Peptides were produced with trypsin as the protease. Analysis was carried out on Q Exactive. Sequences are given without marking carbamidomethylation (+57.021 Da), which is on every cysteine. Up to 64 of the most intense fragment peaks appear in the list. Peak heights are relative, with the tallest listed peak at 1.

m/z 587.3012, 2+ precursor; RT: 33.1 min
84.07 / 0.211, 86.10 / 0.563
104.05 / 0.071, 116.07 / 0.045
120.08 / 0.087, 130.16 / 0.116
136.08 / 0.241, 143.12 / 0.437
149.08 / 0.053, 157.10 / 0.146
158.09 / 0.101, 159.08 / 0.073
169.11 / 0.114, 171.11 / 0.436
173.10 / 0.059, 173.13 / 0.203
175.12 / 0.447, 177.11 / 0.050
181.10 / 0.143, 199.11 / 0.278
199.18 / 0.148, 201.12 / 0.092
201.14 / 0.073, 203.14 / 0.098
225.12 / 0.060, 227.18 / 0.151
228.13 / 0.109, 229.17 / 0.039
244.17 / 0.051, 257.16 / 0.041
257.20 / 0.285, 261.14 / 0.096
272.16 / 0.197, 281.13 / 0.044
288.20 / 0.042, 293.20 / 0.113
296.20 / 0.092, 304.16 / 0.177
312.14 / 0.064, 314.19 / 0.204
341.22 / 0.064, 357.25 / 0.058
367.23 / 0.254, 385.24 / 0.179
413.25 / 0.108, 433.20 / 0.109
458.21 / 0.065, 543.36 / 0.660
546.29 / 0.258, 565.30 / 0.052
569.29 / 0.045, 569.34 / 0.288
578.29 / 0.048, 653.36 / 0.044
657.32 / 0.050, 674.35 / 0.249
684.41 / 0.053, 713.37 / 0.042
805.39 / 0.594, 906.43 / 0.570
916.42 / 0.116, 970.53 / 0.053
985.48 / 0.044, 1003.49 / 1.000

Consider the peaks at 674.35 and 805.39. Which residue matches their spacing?
With a residue mass of 131.04, methionine (M) matches the gap of 131.04.

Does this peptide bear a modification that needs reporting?
No reportable modification.

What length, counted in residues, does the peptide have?
A total of 10 residues.

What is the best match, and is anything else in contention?
AVPTMQLEER
ID confidence: 0.99

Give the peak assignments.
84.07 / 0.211 [n/a], 86.10 / 0.563 [imm. L/I]
104.05 / 0.071 [imm. M], 116.07 / 0.045 [n/a]
120.08 / 0.087 [n/a], 130.16 / 0.116 [n/a]
136.08 / 0.241 [n/a], 143.12 / 0.437 [a2+]
149.08 / 0.053 [n/a], 157.10 / 0.146 [n/a]
158.09 / 0.101 [y1-NH3+], 159.08 / 0.073 [n/a]
169.11 / 0.114 [n/a], 171.11 / 0.436 [b2+]
173.10 / 0.059 [n/a], 173.13 / 0.203 [n/a]
175.12 / 0.447 [y1+], 177.11 / 0.050 [n/a]
181.10 / 0.143 [int(PT-H2O)], 199.11 / 0.278 [int(PT)]
199.18 / 0.148 [n/a], 201.12 / 0.092 [n/a]
201.14 / 0.073 [n/a], 203.14 / 0.098 [n/a]
225.12 / 0.060 [n/a], 227.18 / 0.151 [n/a]
228.13 / 0.109 [n/a], 229.17 / 0.039 [n/a]
244.17 / 0.051 [n/a], 257.16 / 0.041 [n/a]
257.20 / 0.285 [n/a], 261.14 / 0.096 [n/a]
272.16 / 0.197 [n/a], 281.13 / 0.044 [n/a]
288.20 / 0.042 [n/a], 293.20 / 0.113 [n/a]
296.20 / 0.092 [n/a], 304.16 / 0.177 [y2+]
312.14 / 0.064 [n/a], 314.19 / 0.204 [n/a]
341.22 / 0.064 [n/a], 357.25 / 0.058 [n/a]
367.23 / 0.254 [n/a], 385.24 / 0.179 [n/a]
413.25 / 0.108 [n/a], 433.20 / 0.109 [y3+]
458.21 / 0.065 [int(PTMQ)], 543.36 / 0.660 [n/a]
546.29 / 0.258 [y4+], 565.30 / 0.052 [n/a]
569.29 / 0.045 [n/a], 569.34 / 0.288 [n/a]
578.29 / 0.048 [p-H2O++], 653.36 / 0.044 [n/a]
657.32 / 0.050 [y5-NH3+], 674.35 / 0.249 [y5+]
684.41 / 0.053 [n/a], 713.37 / 0.042 [n/a]
805.39 / 0.594 [y6+], 906.43 / 0.570 [y7+]
916.42 / 0.116 [n/a], 970.53 / 0.053 [n/a]
985.48 / 0.044 [y8-H2O+], 1003.49 / 1.000 [y8+]